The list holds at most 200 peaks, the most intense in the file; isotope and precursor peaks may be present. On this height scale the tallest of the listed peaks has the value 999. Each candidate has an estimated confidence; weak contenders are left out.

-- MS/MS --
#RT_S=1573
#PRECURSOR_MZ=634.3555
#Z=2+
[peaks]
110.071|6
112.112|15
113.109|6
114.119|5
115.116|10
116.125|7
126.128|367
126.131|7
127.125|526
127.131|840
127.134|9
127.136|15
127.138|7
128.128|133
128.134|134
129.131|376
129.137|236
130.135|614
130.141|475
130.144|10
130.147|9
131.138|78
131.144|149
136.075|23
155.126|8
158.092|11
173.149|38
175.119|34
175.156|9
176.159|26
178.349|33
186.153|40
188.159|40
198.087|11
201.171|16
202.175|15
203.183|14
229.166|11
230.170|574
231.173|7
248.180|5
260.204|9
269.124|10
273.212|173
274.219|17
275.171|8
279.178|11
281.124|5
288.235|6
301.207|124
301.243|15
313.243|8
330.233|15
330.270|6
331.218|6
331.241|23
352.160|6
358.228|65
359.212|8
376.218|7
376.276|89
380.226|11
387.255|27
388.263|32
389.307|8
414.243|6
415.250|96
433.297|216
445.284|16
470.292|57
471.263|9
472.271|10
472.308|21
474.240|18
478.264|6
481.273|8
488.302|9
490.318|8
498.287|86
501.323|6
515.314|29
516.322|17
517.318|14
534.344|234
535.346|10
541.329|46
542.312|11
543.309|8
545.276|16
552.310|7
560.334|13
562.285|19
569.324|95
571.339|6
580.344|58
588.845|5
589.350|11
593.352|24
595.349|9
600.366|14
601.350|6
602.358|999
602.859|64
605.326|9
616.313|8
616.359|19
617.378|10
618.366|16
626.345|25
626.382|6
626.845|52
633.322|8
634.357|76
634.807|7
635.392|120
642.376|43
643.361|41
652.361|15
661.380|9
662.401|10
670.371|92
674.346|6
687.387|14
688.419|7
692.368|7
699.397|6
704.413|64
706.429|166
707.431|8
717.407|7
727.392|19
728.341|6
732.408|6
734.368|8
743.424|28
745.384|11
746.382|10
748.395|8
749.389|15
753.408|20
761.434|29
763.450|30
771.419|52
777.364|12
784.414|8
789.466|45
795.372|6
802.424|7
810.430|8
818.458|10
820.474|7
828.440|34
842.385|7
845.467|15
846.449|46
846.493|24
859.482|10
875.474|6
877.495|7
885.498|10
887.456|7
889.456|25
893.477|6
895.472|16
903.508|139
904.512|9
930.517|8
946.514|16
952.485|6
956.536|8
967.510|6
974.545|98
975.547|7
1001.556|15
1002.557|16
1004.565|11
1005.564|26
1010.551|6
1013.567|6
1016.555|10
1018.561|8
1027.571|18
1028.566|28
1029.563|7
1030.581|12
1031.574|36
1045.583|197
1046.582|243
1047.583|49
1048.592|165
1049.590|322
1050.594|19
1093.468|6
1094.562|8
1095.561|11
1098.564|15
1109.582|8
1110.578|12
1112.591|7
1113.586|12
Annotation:
ion	m/z
y1	376.28
y2	433.30
y3	534.34
y5	706.43
y8	967.51
b1	301.21
b2	358.23
b3	415.25
b4	562.29
b6	734.37
y3-NH3	517.32
y4-H2O	617.38
y4-NH3	618.37
y5-H2O	688.42
y6-CH4SO	789.47
y7-CH4SO	846.49
y8-CH4SO	903.51
b4-CH4SO	498.29
b5-CH4SO	569.32
b6-CH4SO	670.37
b7-CH4SO	771.42
b8-CH4SO	828.44
a1	273.21
a2	330.23
a3	387.26
p-CH4SO++	602.36
p++	634.36
intact tag	230.17
reporter	126.13
reporter	126.13
reporter	127.13
reporter	127.13
reporter	127.13
reporter	127.14
reporter	127.14
reporter	128.13
reporter	128.13
reporter	129.13
reporter	129.14
reporter	130.14
reporter	130.14
reporter	130.14
reporter	130.15
reporter	131.14
reporter	131.14
intact tag iso1	231.17
y3 iso1	535.35
p-CH4SO++ iso1	602.86
y5 iso1	707.43
y8-CH4SO iso1	904.51
Ranked matches:
#1 [+229.1629]-AGGM[+15.9949]ATTGK[+229.1629] 99%
Elemental formula: C47[13C]8H96N12[15N]2O17S | Theoretical neutral mass: 1266.7008 Da | Intensity explained: 70% | Protein's organism: Homo sapiens | Measured neutral mass: 1266.696 Da | Stretches of unproven order: A5-T6

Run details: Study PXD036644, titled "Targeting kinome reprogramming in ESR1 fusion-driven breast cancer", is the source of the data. Species in the dataset: Homo sapiens and Mus musculus. Recorded for this sample: material: patient-derived xenograft tumor; clinical group: ER-positive breast cancer; fraction: 04. The enzyme used for digestion was trypsin. The measurements used LTQ Orbitrap as the mass spectrometer and HCD for fragmentation.